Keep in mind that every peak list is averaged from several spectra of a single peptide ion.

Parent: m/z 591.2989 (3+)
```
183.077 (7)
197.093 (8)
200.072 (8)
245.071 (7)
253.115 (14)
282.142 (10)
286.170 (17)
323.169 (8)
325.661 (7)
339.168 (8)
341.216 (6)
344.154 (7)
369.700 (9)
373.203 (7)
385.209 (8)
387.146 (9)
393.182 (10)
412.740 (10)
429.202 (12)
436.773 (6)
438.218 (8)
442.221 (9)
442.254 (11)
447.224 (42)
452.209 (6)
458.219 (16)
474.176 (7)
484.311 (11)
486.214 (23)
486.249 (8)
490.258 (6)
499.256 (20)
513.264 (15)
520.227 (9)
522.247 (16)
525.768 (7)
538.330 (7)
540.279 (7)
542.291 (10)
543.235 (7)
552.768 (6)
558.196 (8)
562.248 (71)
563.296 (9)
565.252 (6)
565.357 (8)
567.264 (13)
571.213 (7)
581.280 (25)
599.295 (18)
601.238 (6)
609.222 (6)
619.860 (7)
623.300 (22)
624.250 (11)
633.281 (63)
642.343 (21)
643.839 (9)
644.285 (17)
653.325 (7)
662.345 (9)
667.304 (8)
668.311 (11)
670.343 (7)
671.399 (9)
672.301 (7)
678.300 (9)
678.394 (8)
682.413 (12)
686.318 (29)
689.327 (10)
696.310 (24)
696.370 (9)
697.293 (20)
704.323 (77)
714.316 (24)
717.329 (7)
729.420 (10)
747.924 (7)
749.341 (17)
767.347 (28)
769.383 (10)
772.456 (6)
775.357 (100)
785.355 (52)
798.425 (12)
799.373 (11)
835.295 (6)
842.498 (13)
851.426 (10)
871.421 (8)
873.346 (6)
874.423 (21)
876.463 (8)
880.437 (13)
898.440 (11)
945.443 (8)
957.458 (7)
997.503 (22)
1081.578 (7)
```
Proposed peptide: EAGEVIDALVAAADGSGAR, 0.99
Chemical formula: C73H122N22O29
Monoisotopic mass: 1770.8748 Da
Order not shown by the fragments: E1-E4, G15-R19
Fragment assignments: b2-H2O = 183.077, y8-NH3++ = 344.154, b4 = 387.146, y10-NH3++ = 429.202, y5 = 447.224, a5 = 458.219, b5 = 486.214, y6 = 562.248, b6-H2O = 581.280, b6 = 599.295, y7 = 633.281, y8-H2O = 686.318, b7-H2O = 696.310, y8 = 704.323, b7 = 714.316, b8-H2O = 767.347, y9 = 775.357, b8 = 785.355, y10 = 874.423, b9-H2O = 880.437, b9 = 898.440, b10 = 997.503

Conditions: The sample derives from Zea mays. Fragmentation mode: CID.